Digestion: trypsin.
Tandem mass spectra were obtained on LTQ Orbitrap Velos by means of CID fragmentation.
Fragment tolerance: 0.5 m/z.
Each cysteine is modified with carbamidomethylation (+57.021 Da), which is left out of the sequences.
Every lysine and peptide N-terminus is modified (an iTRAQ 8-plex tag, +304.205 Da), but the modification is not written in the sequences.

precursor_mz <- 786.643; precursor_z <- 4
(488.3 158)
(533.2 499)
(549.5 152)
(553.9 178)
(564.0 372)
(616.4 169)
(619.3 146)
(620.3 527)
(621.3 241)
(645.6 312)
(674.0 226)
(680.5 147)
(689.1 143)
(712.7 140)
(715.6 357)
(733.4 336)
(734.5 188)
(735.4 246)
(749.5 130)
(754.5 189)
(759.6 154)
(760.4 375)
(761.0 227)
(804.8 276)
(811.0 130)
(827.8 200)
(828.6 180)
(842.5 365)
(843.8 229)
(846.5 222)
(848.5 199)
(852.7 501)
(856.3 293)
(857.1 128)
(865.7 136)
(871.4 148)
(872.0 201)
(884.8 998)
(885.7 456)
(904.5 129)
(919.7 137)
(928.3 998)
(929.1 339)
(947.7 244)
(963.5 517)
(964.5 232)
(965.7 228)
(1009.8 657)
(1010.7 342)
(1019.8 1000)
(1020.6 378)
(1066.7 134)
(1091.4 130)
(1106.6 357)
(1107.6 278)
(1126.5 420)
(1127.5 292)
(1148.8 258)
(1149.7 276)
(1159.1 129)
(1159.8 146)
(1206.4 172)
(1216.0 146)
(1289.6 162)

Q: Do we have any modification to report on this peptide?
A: No, there is none to report.

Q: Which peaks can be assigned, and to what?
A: [(533.2, "y5"), (620.3, "y6"), (733.4, "y7"), (846.5, "y8"), (1106.6, "y10"), (553.9, "y10²⁺"), (827.8, "y12²⁺"), (856.3, "y13²⁺"), (884.8, "y14²⁺"), (1009.8, "y16²⁺"), (1091.4, "y17²⁺"), (1148.8, "y18²⁺"), (735.4, "b4"), (848.5, "b5"), (963.5, "b6"), (1126.5, "b7"), (1289.6, "b8"), (1019.8, "b13²⁺"), (1149.7, "b15²⁺"), (1206.4, "b16²⁺"), (928.3, "y15²⁺ or y22³⁺"), (621.3, "y6 13C"), (734.5, "y7 13C"), (964.5, "b6 13C"), (1107.6, "y10 13C"), (1127.5, "b7 13C")]

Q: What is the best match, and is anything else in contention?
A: GVNCIDYYSGGDKPYLISGADDR, probability 99%